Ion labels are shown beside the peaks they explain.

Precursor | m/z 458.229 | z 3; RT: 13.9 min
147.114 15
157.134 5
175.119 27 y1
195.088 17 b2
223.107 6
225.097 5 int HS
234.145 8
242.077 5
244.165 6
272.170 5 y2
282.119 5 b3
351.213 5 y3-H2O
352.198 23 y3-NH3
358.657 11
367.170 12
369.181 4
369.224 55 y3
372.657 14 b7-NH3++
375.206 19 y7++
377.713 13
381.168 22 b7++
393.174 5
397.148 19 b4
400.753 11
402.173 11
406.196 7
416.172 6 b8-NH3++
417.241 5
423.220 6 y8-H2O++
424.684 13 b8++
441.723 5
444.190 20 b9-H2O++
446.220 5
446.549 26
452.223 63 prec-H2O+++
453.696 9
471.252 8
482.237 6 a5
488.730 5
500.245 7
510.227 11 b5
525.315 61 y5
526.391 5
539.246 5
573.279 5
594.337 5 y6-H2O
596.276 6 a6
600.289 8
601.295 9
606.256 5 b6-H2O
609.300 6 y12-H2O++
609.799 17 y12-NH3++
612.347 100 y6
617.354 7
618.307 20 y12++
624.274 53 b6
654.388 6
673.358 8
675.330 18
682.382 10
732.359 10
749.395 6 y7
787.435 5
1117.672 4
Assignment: HGSDLNHSGVPPR (prob. 0.99)
Modifications: none | Elemental formula: C57H89N21O19 | Calculated monoisotopic mass: 1371.6644 Da

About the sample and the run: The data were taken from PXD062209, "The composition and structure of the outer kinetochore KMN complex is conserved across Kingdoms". Taxon: Arabidopsis thaliana. Recorded for this sample: material: cell suspension culture; extract: GSrhino affinity purification, on-bead digest. Enzymatic digestion was performed using trypsin. The mass spectrometer was Q Exactive.